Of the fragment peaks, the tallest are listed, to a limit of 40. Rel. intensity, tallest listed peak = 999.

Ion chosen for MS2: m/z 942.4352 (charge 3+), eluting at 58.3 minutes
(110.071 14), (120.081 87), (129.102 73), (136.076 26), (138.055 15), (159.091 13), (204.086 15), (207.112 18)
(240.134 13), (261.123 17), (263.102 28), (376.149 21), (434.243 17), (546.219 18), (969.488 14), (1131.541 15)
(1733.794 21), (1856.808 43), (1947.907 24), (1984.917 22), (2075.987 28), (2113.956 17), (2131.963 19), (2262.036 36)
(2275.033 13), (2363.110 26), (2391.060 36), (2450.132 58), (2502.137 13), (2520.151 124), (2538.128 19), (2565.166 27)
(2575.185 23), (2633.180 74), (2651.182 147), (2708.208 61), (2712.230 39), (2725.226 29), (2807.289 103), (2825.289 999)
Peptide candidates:
1. (+42.01)-AFDSTWKVDRSENYDKFMEKMGV (99%)
Calculated mass: 2824.2837 Da | Intensity explained: 83% | From protein: Fatty acid-binding protein, intestinal (FABP2, P12104) | Location: 2-24 | Taxon: Homo sapiens | Observed mass: 2824.284 Da | Residues whose order the peaks leave open: V8-D9, R10-D15, M18-E19
What each peak is: 120.081 -> imm F | 136.076 -> imm Y | 159.091 -> imm W | 261.123 -> b2 | 263.102 -> internal-FD | 376.149 -> b3 | 434.243 -> y4 | 546.219 -> b5-H2O | 969.488 -> y8 | 1131.541 -> y18++ | 1733.794 -> y14 | 1856.808 -> b15 | 1947.907 -> y16 | 1984.917 -> b16 | 2075.987 -> y17 | 2113.956 -> b17-H2O | 2131.963 -> b17 | 2363.110 -> y19 | 2450.132 -> y20 | 2502.137 -> b20-H2O | 2520.151 -> b20 | 2565.166 -> y21 | 2633.180 -> b21-H2O | 2651.182 -> b21 | 2708.208 -> b22 | 2712.230 -> y22 | 2825.289 -> parent

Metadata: The sample originates from Homo sapiens. Recorded for this sample: material: jejunum biopsy tissue; extract: peptides, guanidine HCl homogenate, acetonitrile precipitation, HLB solid phase extraction, reduced and alkylated. Note that the peptides were measured with no protease digestion. For these measurements the instrument was Q Exactive.